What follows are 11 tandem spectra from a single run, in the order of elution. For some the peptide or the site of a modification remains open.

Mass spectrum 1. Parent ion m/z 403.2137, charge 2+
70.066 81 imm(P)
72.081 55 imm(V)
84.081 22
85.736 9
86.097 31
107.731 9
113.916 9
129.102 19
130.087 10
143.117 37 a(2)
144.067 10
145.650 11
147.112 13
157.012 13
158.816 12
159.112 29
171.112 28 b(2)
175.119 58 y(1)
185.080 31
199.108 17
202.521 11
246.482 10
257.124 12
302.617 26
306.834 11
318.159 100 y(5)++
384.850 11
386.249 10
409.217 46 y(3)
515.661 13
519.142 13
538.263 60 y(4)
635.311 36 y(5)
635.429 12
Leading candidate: VAPEYAR
Confidence: fairly confident, 90%
Lower-ranked matches: n/a
Calculated monoisotopic mass: 804.4130 Da
Precursor neutral mass: 804.413 Da

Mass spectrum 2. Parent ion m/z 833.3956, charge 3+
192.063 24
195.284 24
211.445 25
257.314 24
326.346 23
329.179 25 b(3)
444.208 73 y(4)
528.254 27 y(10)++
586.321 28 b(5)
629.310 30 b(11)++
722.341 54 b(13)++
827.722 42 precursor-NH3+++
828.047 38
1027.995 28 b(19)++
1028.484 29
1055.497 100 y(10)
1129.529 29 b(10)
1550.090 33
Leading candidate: KAEEKPDAEMKDAPAEGEKPAEQ
Confidence: fairly confident, 90%
Lower-ranked matches: n/a
Calculated monoisotopic mass: 2497.1642 Da
Precursor neutral mass: 2497.165 Da

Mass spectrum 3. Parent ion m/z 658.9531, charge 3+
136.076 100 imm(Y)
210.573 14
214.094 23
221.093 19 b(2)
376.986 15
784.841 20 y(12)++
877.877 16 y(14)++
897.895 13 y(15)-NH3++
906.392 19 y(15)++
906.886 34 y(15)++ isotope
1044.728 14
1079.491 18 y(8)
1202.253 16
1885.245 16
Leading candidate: YGGEC[Carbamidomethyl]SLEHNTC[Carbamidomethyl]TYRK
Confidence: fairly confident, 90%
Lower-ranked matches: n/a
Calculated monoisotopic mass: 1973.8360 Da
Precursor neutral mass: 1973.837 Da

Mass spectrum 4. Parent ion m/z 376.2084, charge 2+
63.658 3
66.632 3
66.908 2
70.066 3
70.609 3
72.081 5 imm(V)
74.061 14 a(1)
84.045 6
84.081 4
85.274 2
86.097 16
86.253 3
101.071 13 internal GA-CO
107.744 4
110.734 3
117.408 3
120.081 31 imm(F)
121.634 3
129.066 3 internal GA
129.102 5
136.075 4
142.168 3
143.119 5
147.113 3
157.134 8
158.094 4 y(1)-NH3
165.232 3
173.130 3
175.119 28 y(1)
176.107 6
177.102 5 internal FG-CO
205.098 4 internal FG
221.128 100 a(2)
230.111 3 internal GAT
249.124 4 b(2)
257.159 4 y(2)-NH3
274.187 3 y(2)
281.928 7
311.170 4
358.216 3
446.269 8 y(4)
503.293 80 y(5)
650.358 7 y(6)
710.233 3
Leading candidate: TFGATVR
Confidence: confident, 98%
Lower-ranked matches: n/a
Calculated monoisotopic mass: 750.4024 Da
Precursor neutral mass: 750.402 Da

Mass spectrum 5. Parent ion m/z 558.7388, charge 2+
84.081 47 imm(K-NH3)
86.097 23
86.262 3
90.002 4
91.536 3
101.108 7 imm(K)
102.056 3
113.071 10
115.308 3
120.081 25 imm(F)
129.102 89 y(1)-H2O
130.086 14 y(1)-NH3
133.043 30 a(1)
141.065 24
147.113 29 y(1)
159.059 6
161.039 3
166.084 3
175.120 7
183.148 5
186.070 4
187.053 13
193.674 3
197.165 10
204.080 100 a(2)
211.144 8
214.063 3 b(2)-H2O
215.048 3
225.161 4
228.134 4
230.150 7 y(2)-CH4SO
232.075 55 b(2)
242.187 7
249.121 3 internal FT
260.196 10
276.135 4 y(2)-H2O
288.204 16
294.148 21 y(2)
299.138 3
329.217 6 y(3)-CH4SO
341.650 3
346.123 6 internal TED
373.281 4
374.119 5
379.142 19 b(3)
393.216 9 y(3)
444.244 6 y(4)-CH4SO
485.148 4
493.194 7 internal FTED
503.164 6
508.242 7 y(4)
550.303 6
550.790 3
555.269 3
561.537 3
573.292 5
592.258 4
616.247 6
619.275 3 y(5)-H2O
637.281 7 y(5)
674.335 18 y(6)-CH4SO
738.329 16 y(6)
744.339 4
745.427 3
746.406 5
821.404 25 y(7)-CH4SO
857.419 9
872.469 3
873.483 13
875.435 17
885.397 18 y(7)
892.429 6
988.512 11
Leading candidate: C[Carbamidomethyl]AFTEDVM[Oxidation]K
Confidence: confident, 99%
Lower-ranked matches: n/a
Calculated monoisotopic mass: 1115.4627 Da
Precursor neutral mass: 1115.463 Da
Likely also present: KIEDEEILK [z=2] - b(2) 242.187, y(2) 260.196, y(3) 373.281, b(6) 744.339, b(7) 857.419, y(7) 875.435, y(8) 988.512

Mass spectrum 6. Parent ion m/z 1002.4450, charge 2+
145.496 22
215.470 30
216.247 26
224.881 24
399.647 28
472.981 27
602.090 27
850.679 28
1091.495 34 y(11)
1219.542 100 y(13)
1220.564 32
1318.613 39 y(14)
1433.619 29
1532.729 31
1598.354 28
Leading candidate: EGPSEADVGAALESEDSGAGR
Confidence: tentative, 60%
Lower-ranked matches: other [tentative, 40%]
Precursor neutral mass: 2002.875 Da

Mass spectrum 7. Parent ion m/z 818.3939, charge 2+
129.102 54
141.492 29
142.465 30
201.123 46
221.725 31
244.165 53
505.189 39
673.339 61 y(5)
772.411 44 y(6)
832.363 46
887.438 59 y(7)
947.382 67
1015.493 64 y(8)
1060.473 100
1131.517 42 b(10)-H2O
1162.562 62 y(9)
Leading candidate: STSPTFQDVWSQPR
Confidence: fairly confident, 90%
Lower-ranked matches: n/a
Calculated monoisotopic mass: 1634.7689 Da
Precursor neutral mass: 1634.773 Da

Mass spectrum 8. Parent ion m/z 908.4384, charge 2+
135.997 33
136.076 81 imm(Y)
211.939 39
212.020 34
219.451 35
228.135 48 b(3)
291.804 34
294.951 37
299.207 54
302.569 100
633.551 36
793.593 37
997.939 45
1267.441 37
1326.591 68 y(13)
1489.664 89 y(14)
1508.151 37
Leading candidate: AVGVYSGGMDQAASIFSR
Confidence: tentative, 60%
Lower-ranked matches: other [tentative, 40%]
Precursor neutral mass: 1814.862 Da

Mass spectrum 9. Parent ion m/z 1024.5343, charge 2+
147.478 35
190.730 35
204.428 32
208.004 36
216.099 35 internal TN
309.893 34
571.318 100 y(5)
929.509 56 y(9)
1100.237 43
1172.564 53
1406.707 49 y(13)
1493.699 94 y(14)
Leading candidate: LLTNLSSFDQSVATPALDR
Confidence: tentative, 60%
Lower-ranked matches: other [tentative, 40%]
Precursor neutral mass: 2047.054 Da

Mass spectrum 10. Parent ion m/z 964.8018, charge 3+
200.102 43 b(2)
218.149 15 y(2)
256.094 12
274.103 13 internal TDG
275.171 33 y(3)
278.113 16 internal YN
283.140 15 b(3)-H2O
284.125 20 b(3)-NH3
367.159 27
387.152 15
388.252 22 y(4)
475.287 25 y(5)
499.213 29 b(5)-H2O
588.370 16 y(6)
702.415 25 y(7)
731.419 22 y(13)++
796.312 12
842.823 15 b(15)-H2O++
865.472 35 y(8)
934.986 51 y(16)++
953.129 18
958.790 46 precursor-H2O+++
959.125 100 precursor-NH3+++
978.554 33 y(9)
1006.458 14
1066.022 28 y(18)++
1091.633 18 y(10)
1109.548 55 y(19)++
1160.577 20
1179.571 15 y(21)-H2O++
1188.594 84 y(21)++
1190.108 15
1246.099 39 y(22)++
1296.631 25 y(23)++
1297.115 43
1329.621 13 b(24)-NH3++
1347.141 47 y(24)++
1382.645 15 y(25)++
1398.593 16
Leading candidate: QATTDGTSFDYEDRDVILYNLSLGAK
Confidence: confident, 99%
Lower-ranked matches: n/a
Calculated monoisotopic mass: 2891.3825 Da
Precursor neutral mass: 2891.384 Da

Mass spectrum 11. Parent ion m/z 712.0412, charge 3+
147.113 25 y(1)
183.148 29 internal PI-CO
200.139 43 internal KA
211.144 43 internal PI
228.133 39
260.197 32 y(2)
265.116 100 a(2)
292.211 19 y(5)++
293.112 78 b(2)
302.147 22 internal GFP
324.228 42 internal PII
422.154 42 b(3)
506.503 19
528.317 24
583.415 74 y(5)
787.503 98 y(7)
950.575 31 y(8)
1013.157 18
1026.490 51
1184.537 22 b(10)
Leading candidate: YEEVKAFTDTYGFPIIIK
Confidence: fairly confident, 90%
Lower-ranked matches: n/a
Calculated monoisotopic mass: 2133.1034 Da
Precursor neutral mass: 2133.102 Da

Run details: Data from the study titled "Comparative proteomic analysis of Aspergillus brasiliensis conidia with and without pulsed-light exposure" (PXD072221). Organism of origin: Aspergillus brasiliensis CBS 101740. Recorded for this sample: strain: CBS 101740; material: conidia; treatment: untreated control; dose: 0 J/cm2. The protease used was trypsin. MS instrument: Q Exactive HF.